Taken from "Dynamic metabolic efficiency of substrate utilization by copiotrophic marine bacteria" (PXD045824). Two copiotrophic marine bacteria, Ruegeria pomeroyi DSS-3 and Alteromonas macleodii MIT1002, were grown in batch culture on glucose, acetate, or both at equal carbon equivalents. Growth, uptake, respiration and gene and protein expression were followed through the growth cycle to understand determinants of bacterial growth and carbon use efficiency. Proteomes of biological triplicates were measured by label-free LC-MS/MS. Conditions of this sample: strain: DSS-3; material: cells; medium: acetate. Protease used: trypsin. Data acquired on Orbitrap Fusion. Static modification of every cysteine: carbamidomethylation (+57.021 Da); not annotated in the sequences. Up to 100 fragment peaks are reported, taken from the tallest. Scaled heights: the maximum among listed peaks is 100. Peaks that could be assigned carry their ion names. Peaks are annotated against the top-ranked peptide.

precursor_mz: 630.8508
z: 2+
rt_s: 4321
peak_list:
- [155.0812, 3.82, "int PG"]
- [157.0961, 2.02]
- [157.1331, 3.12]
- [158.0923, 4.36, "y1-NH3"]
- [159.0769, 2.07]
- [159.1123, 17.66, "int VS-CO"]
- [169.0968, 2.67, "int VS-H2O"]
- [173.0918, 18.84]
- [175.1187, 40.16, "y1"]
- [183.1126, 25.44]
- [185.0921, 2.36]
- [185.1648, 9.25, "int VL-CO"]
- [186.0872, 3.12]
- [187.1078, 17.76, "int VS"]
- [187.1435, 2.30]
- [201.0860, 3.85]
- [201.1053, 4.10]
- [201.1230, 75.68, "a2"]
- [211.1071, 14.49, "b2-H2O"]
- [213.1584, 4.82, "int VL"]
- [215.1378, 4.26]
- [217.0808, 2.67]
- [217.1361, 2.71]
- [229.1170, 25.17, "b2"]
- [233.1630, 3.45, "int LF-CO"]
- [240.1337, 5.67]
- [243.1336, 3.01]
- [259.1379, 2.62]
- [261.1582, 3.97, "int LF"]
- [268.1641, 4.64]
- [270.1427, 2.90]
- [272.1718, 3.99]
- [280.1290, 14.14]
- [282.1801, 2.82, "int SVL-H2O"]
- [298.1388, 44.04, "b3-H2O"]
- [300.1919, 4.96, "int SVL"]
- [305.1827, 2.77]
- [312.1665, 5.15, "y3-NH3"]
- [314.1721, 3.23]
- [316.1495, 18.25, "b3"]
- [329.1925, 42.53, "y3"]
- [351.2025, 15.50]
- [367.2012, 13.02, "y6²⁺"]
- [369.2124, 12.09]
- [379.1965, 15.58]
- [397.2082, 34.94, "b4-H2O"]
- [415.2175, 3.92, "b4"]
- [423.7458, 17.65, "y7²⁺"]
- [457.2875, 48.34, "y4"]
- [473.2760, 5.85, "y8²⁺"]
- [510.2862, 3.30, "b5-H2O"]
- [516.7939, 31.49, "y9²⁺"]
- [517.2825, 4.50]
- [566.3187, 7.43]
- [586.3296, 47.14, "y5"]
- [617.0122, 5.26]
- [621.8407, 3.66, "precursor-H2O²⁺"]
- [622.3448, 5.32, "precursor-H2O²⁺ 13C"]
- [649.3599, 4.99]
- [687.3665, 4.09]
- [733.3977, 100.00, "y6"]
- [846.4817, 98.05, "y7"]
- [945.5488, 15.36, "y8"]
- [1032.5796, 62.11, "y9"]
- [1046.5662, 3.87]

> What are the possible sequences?
EVSVLFEKPGR [confident]

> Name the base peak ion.
At m/z 733.3977: y6, corresponding to the last 6 residues (FEKPGR), charge 1+.

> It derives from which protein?
tRNA-2-methylthio-N(6)-dimethylallyladenosine synthase (miaB, Q5LLM0, Ruegeria pomeroyi), residues 384 to 394.

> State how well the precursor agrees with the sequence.
Computed m/z 630.8510, giving -0.3 ppm error.